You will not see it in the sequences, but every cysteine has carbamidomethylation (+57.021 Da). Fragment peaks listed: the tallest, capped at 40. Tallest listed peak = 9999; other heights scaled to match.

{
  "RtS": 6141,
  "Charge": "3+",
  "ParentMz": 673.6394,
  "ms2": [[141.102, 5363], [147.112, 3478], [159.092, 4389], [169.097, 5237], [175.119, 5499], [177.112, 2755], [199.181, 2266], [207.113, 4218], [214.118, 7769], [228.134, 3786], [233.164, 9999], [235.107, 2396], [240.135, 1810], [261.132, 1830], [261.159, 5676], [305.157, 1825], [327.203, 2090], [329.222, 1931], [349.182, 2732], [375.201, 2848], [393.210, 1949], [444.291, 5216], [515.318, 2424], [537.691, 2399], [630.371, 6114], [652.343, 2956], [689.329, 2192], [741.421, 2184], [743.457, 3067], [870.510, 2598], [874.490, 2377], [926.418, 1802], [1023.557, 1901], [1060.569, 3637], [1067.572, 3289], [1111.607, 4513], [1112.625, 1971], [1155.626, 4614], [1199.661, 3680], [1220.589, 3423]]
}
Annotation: 175.119: y1 +R; 444.291: y4 +GLV; 630.371: y5 +W; 743.457: y6 +L; 874.490: y7 +M; 1060.569: y9 +GE; 1220.589: y10 +C; 169.097: b2 +AP; 240.135: b3 +A; 141.102: a2; 159.092: imm. W
Interpretation: APAFCDHCGEMLWGLVR
Estimated probability: 0.99
Formula: C88H131N25O24S3
Precursor error: +0.1 ppm
Intensity explained: 33%
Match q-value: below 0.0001
Precursor neutral mass: 2017.896 Da
Order not fixed by the main ion series: A1-P2, F4-H7, G9-E10, G14-V16

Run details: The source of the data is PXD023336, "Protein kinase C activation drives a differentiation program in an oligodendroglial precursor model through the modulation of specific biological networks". The sample is from Homo sapiens. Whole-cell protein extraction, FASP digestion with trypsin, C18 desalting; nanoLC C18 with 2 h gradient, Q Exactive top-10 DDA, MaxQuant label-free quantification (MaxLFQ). Sample details: strain: MO3.13 oligodendroglial cell line; material: cells; treatment: untreated control; medium: DMEM high glucose with 10% FBS. The protease used was trypsin. Acquisition: HCD on Q Exactive.